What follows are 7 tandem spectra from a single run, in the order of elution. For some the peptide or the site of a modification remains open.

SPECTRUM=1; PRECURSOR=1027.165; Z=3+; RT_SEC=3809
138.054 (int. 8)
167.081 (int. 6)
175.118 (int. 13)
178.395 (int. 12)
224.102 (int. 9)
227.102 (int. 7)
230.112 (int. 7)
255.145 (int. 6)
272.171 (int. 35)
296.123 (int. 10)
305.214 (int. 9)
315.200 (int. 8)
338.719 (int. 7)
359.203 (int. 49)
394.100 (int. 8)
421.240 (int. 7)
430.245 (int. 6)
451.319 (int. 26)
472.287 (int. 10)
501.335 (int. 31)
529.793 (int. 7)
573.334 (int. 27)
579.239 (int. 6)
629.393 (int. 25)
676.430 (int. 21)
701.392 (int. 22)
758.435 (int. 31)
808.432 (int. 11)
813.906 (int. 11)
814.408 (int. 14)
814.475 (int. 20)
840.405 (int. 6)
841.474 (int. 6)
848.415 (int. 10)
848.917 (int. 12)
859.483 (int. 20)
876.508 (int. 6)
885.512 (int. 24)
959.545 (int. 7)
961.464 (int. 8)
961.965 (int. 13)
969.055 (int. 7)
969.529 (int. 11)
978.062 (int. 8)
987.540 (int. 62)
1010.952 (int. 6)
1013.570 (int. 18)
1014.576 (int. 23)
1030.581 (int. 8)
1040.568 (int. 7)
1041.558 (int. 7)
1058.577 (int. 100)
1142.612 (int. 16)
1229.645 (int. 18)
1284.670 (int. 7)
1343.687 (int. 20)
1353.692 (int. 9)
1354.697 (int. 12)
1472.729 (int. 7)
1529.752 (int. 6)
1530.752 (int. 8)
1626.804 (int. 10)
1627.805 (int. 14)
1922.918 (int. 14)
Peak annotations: y1 +R = 175.12, y2 +P = 272.17, y3 +S = 359.20, y4 +L = 472.29, y5 +T = 573.33, y6 +Q = 701.39, y7 +L = 814.48, y8 +A = 885.51, y9 +Q = 1013.57, y10 +E = 1142.61, y11 +S = 1229.65, y12 +N = 1343.69, y13 +E = 1472.73, y14 +G = 1529.75, y15 +P = 1626.80, y15²⁺ = 813.91, b2 +[TMTpro]-PV = 501.34, b3 +Q = 629.39, b4 +E = 758.44, b5 +T = 859.48, b6 +Q = 987.54, b7 +A = 1058.58, b9 +PE = 1284.67, y2-NH3 = 255.15, y16-H3PO4²⁺ = 848.42, y18-H3PO4²⁺ = 961.46, b5-H2O = 841.47, b6-H2O = 969.53, b7-H2O = 1040.57, b7-NH3 = 1041.56, b10-H3PO4 = 1353.69, a6 = 959.55, a7 = 1030.58, internal-PE = 227.10, internal-TQ = 230.11, internal-PES[Phospho] = 394.10, intact tag = 305.21, y15²⁺ isotope = 814.41, y16-H3PO4²⁺ isotope = 848.92, y18-H3PO4²⁺ isotope = 961.97, y9 isotope = 1014.58, b10-H3PO4 isotope = 1354.70, y14 isotope = 1530.75, y15 isotope = 1627.81
Leading candidate: [TMTpro]-PVQETQAPES[Phospho]PGENSEQALQTLSPR picked at isotope +2
Match probability: 99%
PTMs: a TMTpro tag on the N-terminus and phosphorylation on S10
Formula: C120[13C]7H207N34[15N]2O50P
Calculated mass: 3076.4675 Da
Backbone bonds with an ion: 22 of 24
Protein match: Mitochondrial antiviral-signaling protein (MAVS, Q7Z434)

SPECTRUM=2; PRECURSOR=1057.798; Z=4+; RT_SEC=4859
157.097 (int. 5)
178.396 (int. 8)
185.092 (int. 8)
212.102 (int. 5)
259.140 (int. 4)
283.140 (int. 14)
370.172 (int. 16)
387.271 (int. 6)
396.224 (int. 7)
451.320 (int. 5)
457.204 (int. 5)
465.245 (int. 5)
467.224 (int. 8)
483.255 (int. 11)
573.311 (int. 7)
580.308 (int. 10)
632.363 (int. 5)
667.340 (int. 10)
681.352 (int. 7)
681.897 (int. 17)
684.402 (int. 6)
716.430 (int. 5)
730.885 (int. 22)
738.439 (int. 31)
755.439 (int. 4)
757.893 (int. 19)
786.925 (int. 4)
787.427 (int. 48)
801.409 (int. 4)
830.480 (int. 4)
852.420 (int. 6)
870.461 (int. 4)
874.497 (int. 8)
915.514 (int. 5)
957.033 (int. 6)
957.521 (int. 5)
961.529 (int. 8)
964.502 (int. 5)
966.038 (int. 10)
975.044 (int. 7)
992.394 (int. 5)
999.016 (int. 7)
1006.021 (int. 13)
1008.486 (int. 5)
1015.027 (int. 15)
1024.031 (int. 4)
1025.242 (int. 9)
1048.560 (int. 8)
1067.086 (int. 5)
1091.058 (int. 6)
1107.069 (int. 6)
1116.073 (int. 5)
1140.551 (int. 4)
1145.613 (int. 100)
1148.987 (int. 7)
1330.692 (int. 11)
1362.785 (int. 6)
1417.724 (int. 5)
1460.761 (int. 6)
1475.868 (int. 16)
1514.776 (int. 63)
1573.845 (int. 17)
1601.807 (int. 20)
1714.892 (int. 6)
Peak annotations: y3 +VLR = 387.27, y6 +TEV = 716.43, y8 +SA = 874.50, y9 +S = 961.53, y10 +S = 1048.56, y11 +P = 1145.61, y11²⁺ = 573.31, y13 +GQ = 1330.69, y14 +S = 1417.72, y15 +P = 1514.78, y15²⁺ = 757.89, y16 +S = 1601.81, y16²⁺ = 801.41, y17 +L = 1714.89, y21²⁺ = 999.02, y23²⁺ +PS = 1091.06, b6²⁺ = 681.35, b7 +V = 1460.76, b7²⁺ = 730.89, b8 +L = 1573.85, b8²⁺ = 787.43, b13²⁺ = 1024.03, b15²⁺ +PS = 1116.07, b6-H3PO4²⁺ = 632.36, b7-H3PO4 = 1362.79, b7-H3PO4²⁺ = 681.90, b8-H3PO4 = 1475.87, b8-H3PO4²⁺ = 738.44, b10-H3PO4²⁺ = 830.48, b10-H2O²⁺ = 870.46, b12-H2O²⁺ = 964.50, b13-H3PO4²⁺ = 975.04, b13-H2O²⁺ = 1015.03, b15-H3PO4²⁺ = 1067.09, b15-H2O²⁺ = 1107.07, internal-PS-CO = 157.10, internal-PS = 185.09, internal-PGG = 212.10, internal-GQP = 283.14, internal-PSGQ = 370.17, internal-PGGAL = 396.22, internal-PSGQP = 467.22, internal-PGGALS = 483.26
Leading candidate: [TMTpro]-AK[TMTpro]S[Phospho]QEEVLPSSTTPSPGGALSPSGQPSSSATEVVLR picked at isotope +1
Match probability: 90%
PTMs: a TMTpro tag on the N-terminus, a TMTpro tag on K2 and phosphorylation on S3
Formula: C165[13C]14H299N44[15N]4O66P
Calculated mass: 4226.1605 Da
Backbone bonds with an ion: 16 of 35
Protein match: Bridging integrator 2 (BIN2, Q9UBW5)

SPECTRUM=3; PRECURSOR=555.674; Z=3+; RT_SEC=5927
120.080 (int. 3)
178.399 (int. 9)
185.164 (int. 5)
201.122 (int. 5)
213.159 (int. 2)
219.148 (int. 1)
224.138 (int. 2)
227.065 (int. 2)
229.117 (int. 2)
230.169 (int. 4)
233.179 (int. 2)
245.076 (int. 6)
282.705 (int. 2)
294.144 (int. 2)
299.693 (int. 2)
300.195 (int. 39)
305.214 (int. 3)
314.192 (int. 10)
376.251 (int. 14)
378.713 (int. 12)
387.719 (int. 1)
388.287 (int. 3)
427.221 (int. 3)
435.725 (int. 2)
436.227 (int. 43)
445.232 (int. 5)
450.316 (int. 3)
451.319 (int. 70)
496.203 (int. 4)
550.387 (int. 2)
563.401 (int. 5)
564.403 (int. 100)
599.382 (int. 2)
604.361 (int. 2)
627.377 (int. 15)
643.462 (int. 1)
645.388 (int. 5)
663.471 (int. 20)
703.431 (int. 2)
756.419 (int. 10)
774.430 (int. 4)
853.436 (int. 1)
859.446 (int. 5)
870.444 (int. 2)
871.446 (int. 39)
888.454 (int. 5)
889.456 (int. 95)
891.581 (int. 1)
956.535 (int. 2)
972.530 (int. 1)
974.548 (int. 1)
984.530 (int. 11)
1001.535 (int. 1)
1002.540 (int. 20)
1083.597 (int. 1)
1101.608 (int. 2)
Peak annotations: y1 +K[TMTpro] = 451.32, y2 +L = 564.40, y2²⁺ = 282.71, y3 +V = 663.47, y5 +DL = 891.58, b1 +[TMTpro]-A = 376.25, b4 +S[Dehydrated]SL = 645.39, b5 +E = 774.43, b6 +D = 889.46, b7 +L = 1002.54, b8 +V = 1101.61, b4-H2O = 627.38, b5-H2O = 756.42, b6-H2O = 871.45, b7-H2O = 984.53, b8-H2O = 1083.60, a7 = 974.55, internal-LV-CO = 185.16, internal-SL = 201.12, internal-LV = 213.16, internal-ED-H2O = 227.07, internal-DL = 229.12, internal-ED = 245.08, intact tag = 305.21
Leading candidate: [TMTpro]-AS[Dehydrated]SLEDLVLK[TMTpro]
Match probability: 45%
Close rivals: [TMTpro]-ASS[Dehydrated]LEDLVLK[TMTpro] (confidence 45%)
Protein match: Superkiller complex protein 2 (SKIC2, Q15477)

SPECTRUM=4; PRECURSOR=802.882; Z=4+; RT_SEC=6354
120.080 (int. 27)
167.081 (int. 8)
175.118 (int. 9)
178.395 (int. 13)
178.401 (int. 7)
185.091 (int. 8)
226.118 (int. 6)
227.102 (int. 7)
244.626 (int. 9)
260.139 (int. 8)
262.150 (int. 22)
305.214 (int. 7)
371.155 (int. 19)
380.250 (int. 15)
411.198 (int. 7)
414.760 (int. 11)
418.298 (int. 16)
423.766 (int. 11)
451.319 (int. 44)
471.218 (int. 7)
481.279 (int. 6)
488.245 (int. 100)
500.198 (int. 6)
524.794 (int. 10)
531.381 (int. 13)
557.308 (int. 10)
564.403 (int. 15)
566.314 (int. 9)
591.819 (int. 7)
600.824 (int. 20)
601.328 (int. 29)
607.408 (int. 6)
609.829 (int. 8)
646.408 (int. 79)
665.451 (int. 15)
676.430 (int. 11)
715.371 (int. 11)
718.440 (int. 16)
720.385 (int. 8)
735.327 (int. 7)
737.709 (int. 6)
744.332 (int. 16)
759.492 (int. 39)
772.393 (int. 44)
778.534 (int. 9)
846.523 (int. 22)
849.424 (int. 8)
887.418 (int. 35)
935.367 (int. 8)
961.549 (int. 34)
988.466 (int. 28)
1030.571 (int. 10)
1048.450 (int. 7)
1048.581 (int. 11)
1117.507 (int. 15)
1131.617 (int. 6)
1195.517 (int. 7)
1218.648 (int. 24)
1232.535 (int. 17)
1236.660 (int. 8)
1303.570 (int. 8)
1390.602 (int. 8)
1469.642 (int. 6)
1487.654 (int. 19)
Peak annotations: y1 +R = 175.12, y2 +S = 262.15, y4 +PE = 488.25, y4²⁺ = 244.63, y5 +L = 601.33, y6 +N = 715.37, y7 +G = 772.39, y8 +D = 887.42, y9 +T = 988.47, y10 +E = 1117.51, y11 +D = 1232.54, y12 +A = 1303.57, y13 +S = 1390.60, y14 +P = 1487.65, y14²⁺ = 744.33, b1 +[TMTpro]-L = 418.30, b2 +L = 531.38, b3 +D = 646.41, b4 +L = 759.49, b5 +S = 846.52, b6 +D = 961.55, b7 +S = 1048.58, y4-NH3 = 471.22, y14-H2O = 1469.64, y14-H2O²⁺ = 735.33, b7-H2O = 1030.57, b8-H3PO4 = 1131.62, b9-H3PO4 = 1218.65, internal-PS-H2O = 167.08, internal-PS = 185.09, internal-PE = 227.10, internal-PSAD = 371.16, internal-PSADE = 500.20, immonium F = 120.08, intact tag = 305.21
Leading candidate: [TMTpro]-LLDLSDST[Phospho]SVASFPSADETDGNLPESR picked at isotope +1
Match probability: 40%
Close rivals: [TMTpro]-LLDLSDSTSVAS[Phospho]FPSADETDGNLPESR picked at isotope +1 (confidence 40%); [TMTpro]-LLDLSDSTS[Phospho]VASFPSADETDGNLPESR picked at isotope +1 (confidence 20%)
Protein match: Rho-associated protein kinase 1 (ROCK1, Q13464)

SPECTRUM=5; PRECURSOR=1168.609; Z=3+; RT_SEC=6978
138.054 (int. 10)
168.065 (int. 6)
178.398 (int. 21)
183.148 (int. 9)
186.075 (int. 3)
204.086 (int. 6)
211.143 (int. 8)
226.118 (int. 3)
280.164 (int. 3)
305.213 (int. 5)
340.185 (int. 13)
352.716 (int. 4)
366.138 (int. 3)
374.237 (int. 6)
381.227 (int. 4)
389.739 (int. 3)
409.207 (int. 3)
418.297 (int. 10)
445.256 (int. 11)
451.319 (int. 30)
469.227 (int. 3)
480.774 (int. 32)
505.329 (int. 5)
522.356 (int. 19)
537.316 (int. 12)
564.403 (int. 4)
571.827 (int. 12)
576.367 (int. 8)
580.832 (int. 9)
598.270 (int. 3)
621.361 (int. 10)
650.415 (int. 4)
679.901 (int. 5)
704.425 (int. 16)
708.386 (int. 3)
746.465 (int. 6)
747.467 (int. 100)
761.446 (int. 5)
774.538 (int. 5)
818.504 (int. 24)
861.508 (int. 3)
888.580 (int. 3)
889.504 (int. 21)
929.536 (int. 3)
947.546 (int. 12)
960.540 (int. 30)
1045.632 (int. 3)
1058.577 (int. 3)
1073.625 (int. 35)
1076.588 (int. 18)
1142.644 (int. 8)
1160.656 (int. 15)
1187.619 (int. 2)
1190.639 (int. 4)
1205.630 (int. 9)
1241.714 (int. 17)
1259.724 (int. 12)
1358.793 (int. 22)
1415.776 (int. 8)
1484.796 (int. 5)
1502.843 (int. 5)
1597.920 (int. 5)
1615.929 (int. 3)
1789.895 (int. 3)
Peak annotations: y1 +K[TMTpro] = 451.32, y2 +A = 522.36, y3 +Q = 650.42, y4 +P = 747.47, y4²⁺ = 374.24, y5 +A = 818.50, y6 +E = 947.55, y7 +E = 1076.59, y8 +E = 1205.63, y10 +PL = 1415.78, y10²⁺ = 708.39, b1 +[TMTpro]-L = 418.30, b2 +S = 505.33, b3 +A = 576.37, b4 +Q = 704.43, b5 +G = 761.45, b6 +Q = 889.50, b7 +A = 960.54, b8 +I = 1073.63, b9 +S = 1160.66, b10 +V = 1259.72, b11 +V = 1358.79, b13 +GS = 1502.84, b14 +L = 1615.93, y6-H2O = 929.54, y7-H2O = 1058.58, y8-H2O = 1187.62, y11-H3PO4 = 1484.80, y14-H3PO4 = 1789.90, b9-H2O = 1142.64, b10-H2O = 1241.71, b14-H2O = 1597.92, a6 = 861.51, a8 = 1045.63, internal-PL-CO = 183.15, internal-PL = 211.14, internal-PQ = 226.12, internal-PLE = 340.19, internal-PLEE = 469.23, internal-PLEEE = 598.27, intact tag = 305.21
Leading candidate: [TMTpro]-LSAQGQAISVVGSLSSMS[Phospho]PLEEEAPQAK[TMTpro] picked at isotope +1
Match probability: 85%
Close rivals: [TMTpro]-LSAQGQAISVVGSLSS[Phospho]MSPLEEEAPQAK[TMTpro] picked at isotope +1 (confidence 5%)
PTMs: a TMTpro tag on the N-terminus, phosphorylation on S18 and a TMTpro tag on K28
Formula: C135[13C]14H251N34[15N]4O53PS
Calculated mass: 3501.7923 Da
Backbone bonds with an ion: 22 of 27
Protein match: Symplekin (SYMPK, Q92797)

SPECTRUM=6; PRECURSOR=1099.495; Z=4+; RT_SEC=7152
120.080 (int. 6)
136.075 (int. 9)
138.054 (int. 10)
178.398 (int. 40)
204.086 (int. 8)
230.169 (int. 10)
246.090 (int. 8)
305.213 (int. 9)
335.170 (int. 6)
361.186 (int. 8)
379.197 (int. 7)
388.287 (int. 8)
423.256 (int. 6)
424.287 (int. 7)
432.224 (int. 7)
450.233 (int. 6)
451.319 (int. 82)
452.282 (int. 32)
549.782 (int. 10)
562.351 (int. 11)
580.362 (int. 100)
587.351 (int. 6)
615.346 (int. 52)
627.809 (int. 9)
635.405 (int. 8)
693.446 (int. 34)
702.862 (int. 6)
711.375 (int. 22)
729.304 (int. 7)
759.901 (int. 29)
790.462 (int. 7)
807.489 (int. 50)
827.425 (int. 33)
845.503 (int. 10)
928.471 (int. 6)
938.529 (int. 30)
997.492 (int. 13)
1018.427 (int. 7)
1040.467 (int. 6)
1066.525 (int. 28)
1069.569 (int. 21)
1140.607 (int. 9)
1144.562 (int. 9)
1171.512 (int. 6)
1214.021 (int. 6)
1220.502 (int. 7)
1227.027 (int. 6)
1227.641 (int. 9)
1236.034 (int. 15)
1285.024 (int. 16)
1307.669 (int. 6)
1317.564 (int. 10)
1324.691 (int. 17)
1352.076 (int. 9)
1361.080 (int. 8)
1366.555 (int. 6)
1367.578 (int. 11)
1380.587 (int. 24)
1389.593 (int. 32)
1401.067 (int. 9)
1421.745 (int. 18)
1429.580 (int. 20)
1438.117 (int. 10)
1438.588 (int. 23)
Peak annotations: y1 +K[TMTpro] = 451.32, y2 +E = 580.36, y3 +L = 693.45, y4 +N = 807.49, y5 +M = 938.53, y6 +M = 1069.57, y7 +A = 1140.61, y8 +S = 1227.64, y9 +P = 1324.69, y10 +P = 1421.75, y10²⁺ = 711.38, y11²⁺ +P = 759.90, b1 +[TMTpro]-F = 452.28, b2 +Y = 615.35, b4 +PD = 827.43, b5 +T = 928.47, b16²⁺ = 1220.50, b17²⁺ +E = 1285.02, b18²⁺ +Y = 1366.56, b20²⁺ +SG = 1438.59, y2-H2O = 562.35, y4-NH3 = 790.46, y9-NH3 = 1307.67, y10-NH3²⁺ = 702.86, b6-H3PO4 = 997.49, b7-H3PO4 = 1144.56, b14-H3PO4²⁺ = 1040.47, b16-H3PO4²⁺ = 1171.51, b17-H3PO4²⁺ = 1236.03, b18-H3PO4²⁺ = 1317.56, b19-H3PO4²⁺ = 1361.08, b19-H2O²⁺ = 1401.07, b20-H3PO4²⁺ = 1389.59, b20-H2O²⁺ = 1429.58, b21-H3PO4²⁺ = 1438.12, a1 = 424.29, a2 = 587.35, internal-MN = 246.09, internal-PPPS = 379.20, internal-PPPSA = 450.23, immonium F = 120.08, immonium Y = 136.08, intact tag = 305.21
Leading candidate: [TMTpro]-FYPDTS[Phospho]FQEDEDYRDFEYSGPPPSAMMNLEK[TMTpro] picked at isotope +1
Match probability: 95%
PTMs: a TMTpro tag on the N-terminus, phosphorylation on S6 and a TMTpro tag on K31
Formula: C181[13C]14H280N39[15N]4O66PS2
Calculated mass: 4392.9406 Da
Backbone bonds with an ion: 18 of 30
Protein match: Regulation of nuclear pre-mRNA domain-containing protein 2 (RPRD2, Q5VT52)

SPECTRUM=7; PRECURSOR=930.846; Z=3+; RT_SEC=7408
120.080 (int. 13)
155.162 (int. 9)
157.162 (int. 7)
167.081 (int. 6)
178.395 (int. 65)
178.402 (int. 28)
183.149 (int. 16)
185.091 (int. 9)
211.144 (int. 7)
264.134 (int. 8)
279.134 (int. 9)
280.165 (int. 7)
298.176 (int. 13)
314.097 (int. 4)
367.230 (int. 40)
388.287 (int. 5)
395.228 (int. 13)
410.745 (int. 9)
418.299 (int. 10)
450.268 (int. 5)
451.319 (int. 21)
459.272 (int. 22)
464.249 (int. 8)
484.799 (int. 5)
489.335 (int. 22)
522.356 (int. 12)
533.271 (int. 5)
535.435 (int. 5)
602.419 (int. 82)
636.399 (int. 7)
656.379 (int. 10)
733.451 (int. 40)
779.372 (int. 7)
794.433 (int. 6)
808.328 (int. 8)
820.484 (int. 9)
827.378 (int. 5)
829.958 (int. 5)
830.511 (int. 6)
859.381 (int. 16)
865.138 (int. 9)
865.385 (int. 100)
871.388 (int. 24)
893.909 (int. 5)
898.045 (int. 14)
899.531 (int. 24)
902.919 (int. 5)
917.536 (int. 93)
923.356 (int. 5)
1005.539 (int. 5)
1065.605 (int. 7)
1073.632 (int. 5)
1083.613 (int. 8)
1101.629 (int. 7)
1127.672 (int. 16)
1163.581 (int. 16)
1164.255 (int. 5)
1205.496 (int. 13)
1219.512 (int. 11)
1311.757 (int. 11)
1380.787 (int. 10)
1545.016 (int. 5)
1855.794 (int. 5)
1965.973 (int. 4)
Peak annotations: y1 +K[TMTpro] = 451.32, y2 +A = 522.36, y3 +N = 636.40, y4 +P = 733.45, y4²⁺ = 367.23, y5 +S = 820.48, y5²⁺ = 410.75, y6 +P = 917.54, y6²⁺ = 459.27, y8 +PI = 1127.67, y10 +PS = 1311.76, y10²⁺ = 656.38, b1 +[TMTpro]-L = 418.30, b2 +A = 489.34, b3 +L = 602.42, b5 +PM = 830.51, y6-H2O²⁺ = 450.27, b6-H3PO4 = 899.53, b8-H3PO4 = 1083.61, b8-H2O = 1163.58, b11-H3PO4 = 1380.79, internal-PS-H2O = 167.08, internal-LP-CO = 183.15, internal-PS = 185.09, internal-LP = 211.14, internal-SPL-H2O = 280.17, internal-SPL = 298.18, internal-PSPL = 395.23
Leading candidate: [TMTpro]-LALPMS[Phospho]PSPLSPSPIPSPNAK[TMTpro] picked at isotope +1
Match probability: 99%
PTMs: a TMTpro tag on the N-terminus, phosphorylation on S6 and a TMTpro tag on K21
Formula: C111[13C]14H208N25[15N]4O37PS
Calculated mass: 2788.5095 Da
Backbone bonds with an ion: 12 of 20
Protein match: Tumor necrosis factor receptor superfamily member 21 (TNFRSF21, O75509)

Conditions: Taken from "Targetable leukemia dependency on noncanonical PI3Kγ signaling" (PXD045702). The origin of the sample is Homo sapiens. Protease for the digest: trypsin. The instrument in this experiment was Orbitrap Fusion Lumos; ions were fragmented by HCD.